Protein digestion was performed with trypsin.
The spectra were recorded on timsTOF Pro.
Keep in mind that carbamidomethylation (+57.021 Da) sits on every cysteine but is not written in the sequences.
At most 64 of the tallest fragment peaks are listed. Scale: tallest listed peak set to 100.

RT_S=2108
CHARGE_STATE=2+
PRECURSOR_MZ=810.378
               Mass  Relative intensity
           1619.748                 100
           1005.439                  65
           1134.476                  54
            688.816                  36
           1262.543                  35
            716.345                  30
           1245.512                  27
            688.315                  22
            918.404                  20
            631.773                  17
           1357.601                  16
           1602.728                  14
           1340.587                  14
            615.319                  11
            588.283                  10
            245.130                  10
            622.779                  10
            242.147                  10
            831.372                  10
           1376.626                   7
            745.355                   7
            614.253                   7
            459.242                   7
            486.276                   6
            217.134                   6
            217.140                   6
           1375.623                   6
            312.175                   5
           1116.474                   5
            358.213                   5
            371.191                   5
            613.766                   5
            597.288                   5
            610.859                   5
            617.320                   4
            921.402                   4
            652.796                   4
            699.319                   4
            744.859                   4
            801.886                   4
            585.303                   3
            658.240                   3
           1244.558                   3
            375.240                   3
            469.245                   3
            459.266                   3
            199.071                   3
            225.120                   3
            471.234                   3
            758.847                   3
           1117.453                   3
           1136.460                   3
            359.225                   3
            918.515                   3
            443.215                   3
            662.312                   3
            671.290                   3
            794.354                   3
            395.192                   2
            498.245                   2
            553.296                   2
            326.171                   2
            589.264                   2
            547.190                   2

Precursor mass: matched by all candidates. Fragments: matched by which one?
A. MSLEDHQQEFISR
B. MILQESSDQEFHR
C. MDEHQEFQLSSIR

B fits best. The matched b and y ions number 3 for A, 17 for B and 3 for C.

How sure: near certain, 99%
Marked peaks: a2+ = 217.140, internal LQ = 242.147, b2+ = 245.130, y2+ = 312.175, b3+ = 358.213, internal LQE = 371.191, y3+ = 459.242, b4-NH3+ = 469.245, b4+ = 486.276, y4+ = 588.283, b5+ = 615.319, y10-H2O++ = 622.779, y10++ = 631.773, y11++ = 688.315, y11++ iso1 = 688.816, y5-NH3+ = 699.319, y5+ = 716.345, y12++ = 744.859, y12++ iso1 = 745.355, y6+ = 831.372, y7+ = 918.404, y8+ = 1005.439, y9-H2O+ = 1116.474, y9-NH3+ = 1117.453, y9+ = 1134.476, y10-NH3+ = 1245.512, y10+ = 1262.543, y11-H2O+ = 1357.601, y11+ = 1375.623, y11+ iso1 = 1376.626, parent+ = 1619.748